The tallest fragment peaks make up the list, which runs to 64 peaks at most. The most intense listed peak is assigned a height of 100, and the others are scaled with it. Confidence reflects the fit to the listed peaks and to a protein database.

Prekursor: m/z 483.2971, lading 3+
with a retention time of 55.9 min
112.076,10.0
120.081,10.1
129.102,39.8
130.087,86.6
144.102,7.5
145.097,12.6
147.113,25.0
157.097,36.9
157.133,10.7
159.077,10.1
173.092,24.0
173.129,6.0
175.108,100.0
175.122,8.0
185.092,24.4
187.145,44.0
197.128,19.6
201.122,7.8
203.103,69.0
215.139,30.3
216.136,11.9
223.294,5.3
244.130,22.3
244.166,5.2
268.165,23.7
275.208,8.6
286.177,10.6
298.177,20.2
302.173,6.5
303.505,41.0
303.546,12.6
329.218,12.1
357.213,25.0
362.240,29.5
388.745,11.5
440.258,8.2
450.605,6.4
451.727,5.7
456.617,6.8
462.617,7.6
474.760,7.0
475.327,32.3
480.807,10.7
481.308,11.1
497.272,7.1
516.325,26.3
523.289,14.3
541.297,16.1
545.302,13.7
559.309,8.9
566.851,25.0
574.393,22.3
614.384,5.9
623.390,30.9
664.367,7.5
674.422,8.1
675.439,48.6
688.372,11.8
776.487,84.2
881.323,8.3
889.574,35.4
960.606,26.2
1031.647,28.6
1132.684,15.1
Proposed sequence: TTLTAAITTVLSKK, high
Formula: C64H118N16O21; Mass error: +2.6 ppm; Share of listed intensity explained: 80%; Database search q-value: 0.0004; Residues the ladder does not order: none
What each peak is:
112.076,10.0 (unknown)
120.081,10.1 (unknown)
129.102,39.8 (y1-H2O+)
130.087,86.6 (y1-NH3+)
144.102,7.5 (unknown)
145.097,12.6 (internal TA-CO)
147.113,25.0 (y1+)
157.097,36.9 (unknown)
157.133,10.7 (unknown)
159.077,10.1 (unknown)
173.092,24.0 (internal TA)
173.129,6.0 (internal TV-CO)
175.108,100.0 (a2+)
175.122,8.0 (unknown)
185.092,24.4 (b2-H2O+)
187.145,44.0 (internal TL-CO)
197.128,19.6 (internal TL-H2O)
201.122,7.8 (internal TV)
203.103,69.0 (b2+)
215.139,30.3 (internal TL)
216.136,11.9 (internal SK)
223.294,5.3 (unknown)
244.130,22.3 (internal TAA)
244.166,5.2 (unknown)
268.165,23.7 (internal LTA-H2O)
275.208,8.6 (y2+)
286.177,10.6 (internal LTA)
298.177,20.2 (b3-H2O+)
302.173,6.5 (internal TTV)
303.505,41.0 (unknown)
303.546,12.6 (unknown)
329.218,12.1 (y6-H2O++)
357.213,25.0 (internal LTAA)
362.240,29.5 (y3+)
388.745,11.5 (y7++)
440.258,8.2 (unknown)
450.605,6.4 (unknown)
451.727,5.7 (unknown)
456.617,6.8 (unknown)
462.617,7.6 (unknown)
474.760,7.0 (unknown)
475.327,32.3 (y4+)
480.807,10.7 (y9++)
481.308,11.1 (y9++ M+1)
497.272,7.1 (unknown)
516.325,26.3 (y10++)
523.289,14.3 (unknown)
541.297,16.1 (b6-H2O+)
545.302,13.7 (unknown)
559.309,8.9 (b6+)
566.851,25.0 (y11++)
574.393,22.3 (y5+)
614.384,5.9 (y12-H2O++)
623.390,30.9 (y12++)
664.367,7.5 (unknown)
674.422,8.1 (unknown)
675.439,48.6 (y6+)
688.372,11.8 (unknown)
776.487,84.2 (y7+)
881.323,8.3 (unknown)
889.574,35.4 (y8+)
960.606,26.2 (y9+)
1031.647,28.6 (y10+)
1132.684,15.1 (y11+)

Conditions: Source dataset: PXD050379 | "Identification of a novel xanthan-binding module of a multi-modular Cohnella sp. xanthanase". Source species: Cohnella sp. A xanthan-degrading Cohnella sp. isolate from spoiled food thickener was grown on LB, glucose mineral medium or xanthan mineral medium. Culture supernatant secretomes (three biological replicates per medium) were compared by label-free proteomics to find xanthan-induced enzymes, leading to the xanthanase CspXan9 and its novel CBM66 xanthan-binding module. Sample details: strain: 56 VKM B-36720; genome: JAZDQE000000000; material: culture supernatant (secretome); extract: in-gel tryptic digest. The digestion used trypsin. The instrument in this experiment was Q Exactive HF; ions were fragmented by HCD.